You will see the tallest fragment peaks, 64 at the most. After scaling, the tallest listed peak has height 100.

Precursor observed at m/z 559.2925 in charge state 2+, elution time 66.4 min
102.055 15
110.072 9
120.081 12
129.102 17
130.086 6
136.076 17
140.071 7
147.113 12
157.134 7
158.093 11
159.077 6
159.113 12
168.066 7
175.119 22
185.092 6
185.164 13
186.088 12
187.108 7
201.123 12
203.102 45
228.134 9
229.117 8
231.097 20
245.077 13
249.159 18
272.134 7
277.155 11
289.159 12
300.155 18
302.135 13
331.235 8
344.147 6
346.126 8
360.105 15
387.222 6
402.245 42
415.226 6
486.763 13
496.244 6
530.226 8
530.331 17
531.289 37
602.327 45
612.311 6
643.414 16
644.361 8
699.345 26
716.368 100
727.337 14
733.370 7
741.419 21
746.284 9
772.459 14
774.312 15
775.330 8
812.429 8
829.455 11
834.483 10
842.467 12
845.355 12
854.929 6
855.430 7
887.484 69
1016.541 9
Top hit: TEDEIELLR (99%)
Elemental formula: C47H80N12O19 | Calculated mass: 1116.5663 Da | Matched intensity: 24% | Backbone bonds with an ion: 5 of 8
Matched peaks: 102.055: E immonium, 158.093: y1-NH3, 175.119: y1, 203.102: a2, 231.097: b2, 346.126: b3, 530.331: y4, 643.414: y5, 772.459: y6, 887.484: y7
Probable co-eluting peptide: VSDIDEDAINAEINR (3+, m/z 558.60): 187.108: b2, 302.135: b3, 402.245: y3, 531.289: y4, 602.327: y5, 716.368: y6, 774.312: b7, 829.455: y7, 845.355: b8

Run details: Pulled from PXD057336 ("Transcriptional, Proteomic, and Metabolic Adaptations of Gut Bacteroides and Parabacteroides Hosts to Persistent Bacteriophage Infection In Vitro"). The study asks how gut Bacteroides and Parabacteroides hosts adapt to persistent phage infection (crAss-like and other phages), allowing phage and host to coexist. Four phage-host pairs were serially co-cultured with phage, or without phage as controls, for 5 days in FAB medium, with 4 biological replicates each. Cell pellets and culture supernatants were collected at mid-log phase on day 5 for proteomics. The protease here was trypsin. The mass spectrometer used was Orbitrap Exploris 480, with HCD as the fragmentation method.